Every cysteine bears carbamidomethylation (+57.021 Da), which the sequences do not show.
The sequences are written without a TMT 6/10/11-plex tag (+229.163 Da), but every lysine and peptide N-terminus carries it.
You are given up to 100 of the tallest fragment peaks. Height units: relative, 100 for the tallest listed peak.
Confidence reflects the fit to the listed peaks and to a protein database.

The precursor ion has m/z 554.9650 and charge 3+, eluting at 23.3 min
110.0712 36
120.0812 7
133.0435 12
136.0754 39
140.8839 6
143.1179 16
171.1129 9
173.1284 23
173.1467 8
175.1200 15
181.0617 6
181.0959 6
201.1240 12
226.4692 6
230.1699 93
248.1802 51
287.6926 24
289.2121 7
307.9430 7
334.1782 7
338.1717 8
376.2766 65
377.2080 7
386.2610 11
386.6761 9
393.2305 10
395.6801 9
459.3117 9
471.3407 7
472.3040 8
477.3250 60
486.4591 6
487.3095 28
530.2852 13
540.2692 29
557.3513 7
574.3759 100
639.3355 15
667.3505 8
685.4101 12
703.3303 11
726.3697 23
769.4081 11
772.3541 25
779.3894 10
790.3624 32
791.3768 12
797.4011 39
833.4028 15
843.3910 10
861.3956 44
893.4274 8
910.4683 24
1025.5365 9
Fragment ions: 376.2766 [y1 +K]; 477.3250 [y2 +T]; 574.3759 [y3 +P]; 287.6926 [y3++]; 377.2080 [b1 +M[Oxidation]]; 540.2692 [b2 +Y]; 703.3303 [b3 +Y]; 790.3624 [b4 +S]; 861.3956 [b5 +A]; 459.3117 [y2-H2O]; 557.3513 [y3-NH3]; 685.4101 [y4-H2O]; 393.2305 [y5-NH3++]; 639.3355 [b3-CH4SO]; 726.3697 [b4-CH4SO]; 772.3541 [b4-H2O]; 797.4011 [b5-CH4SO]; 843.3910 [b5-H2O]; 833.4028 [a5]; 143.1179 [internal-AV-CO]; 171.1129 [internal-AV]; 136.0754 [imm(Y)]; 230.1699 [whole tag]
Matches: {"M[Oxidation]YYSAVEPTK": "99%"}
Mods: oxidation on M1; Precursor mass error: -0.5 ppm; Matched intensity: 64%; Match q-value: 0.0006; Source protein: Ceruloplasmin (CP, P00450); Residues: 538-547; Precursor neutral mass: 1661.873 Da; Order not shown by the fragments: V6-E7

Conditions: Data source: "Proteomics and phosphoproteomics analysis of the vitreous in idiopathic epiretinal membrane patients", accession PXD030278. Sample organism: Homo sapiens. Sample conditions: material: vitreous humor. Digest: trypsin. Acquisition: HCD on Orbitrap Exploris 480.